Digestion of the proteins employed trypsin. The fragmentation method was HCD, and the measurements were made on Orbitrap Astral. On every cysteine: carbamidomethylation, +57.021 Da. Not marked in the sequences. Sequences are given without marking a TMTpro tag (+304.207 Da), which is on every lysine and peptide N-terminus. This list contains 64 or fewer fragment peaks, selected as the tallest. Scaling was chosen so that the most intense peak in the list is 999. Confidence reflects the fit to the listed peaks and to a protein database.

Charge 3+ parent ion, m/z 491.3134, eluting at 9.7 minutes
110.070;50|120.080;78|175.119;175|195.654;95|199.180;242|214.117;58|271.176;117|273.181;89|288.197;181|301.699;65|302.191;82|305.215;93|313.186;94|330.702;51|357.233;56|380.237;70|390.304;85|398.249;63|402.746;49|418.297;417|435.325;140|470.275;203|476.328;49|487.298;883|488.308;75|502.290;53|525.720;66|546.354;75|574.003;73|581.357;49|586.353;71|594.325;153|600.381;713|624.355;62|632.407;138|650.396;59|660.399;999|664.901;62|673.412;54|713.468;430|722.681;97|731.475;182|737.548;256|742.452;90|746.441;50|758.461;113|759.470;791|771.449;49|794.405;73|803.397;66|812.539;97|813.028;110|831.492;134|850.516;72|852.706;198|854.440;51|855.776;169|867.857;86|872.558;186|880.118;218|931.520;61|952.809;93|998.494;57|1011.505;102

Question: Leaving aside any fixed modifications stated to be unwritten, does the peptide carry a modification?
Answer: Nope.

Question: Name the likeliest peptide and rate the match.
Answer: LQGGVLLAQIR
Probability correct: 99%

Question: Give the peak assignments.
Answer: y1 (175.12); GGV internal (214.12); y2-NH3 (271.18); cleaved tag (305.22); LAQ internal (313.19); y6^2 (357.23); a1 (390.30); y3-H2O (398.25); b1 (418.30); y4-NH3 (470.28); y4 (487.30); b2 (546.35); b3-NH3 (586.35); y5 (600.38); a4 (632.41); b4 (660.40); y6 (713.47); a5 (731.48); b5-NH3 (742.45); b5 (759.47); y7 (812.54); b6 (872.56)

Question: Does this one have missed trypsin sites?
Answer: None were missed.

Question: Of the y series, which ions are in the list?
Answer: y1, y4, y5, y6 and y7.

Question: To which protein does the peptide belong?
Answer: Lysosomal acid phosphatase (ACP2, P11117), residues 255 to 265.